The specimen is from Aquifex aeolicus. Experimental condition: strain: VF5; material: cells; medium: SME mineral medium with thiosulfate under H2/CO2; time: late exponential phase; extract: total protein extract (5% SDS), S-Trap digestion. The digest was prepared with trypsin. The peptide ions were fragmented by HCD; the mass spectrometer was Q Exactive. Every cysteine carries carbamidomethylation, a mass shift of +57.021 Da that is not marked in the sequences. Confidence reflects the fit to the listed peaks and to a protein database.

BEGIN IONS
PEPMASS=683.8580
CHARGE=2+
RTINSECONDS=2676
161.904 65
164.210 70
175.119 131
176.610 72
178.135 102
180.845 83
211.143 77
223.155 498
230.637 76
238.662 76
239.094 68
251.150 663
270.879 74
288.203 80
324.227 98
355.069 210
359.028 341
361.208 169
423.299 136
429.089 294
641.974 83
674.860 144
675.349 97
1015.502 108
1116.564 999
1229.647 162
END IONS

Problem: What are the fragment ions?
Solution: 175.119: y1, 288.203: y2, 1116.564: y9, 1229.647: y10, 251.150: b2, 223.155: a2, 675.349: parent-NH3^2+

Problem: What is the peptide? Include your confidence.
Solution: HLTQEQVNELR - 0.99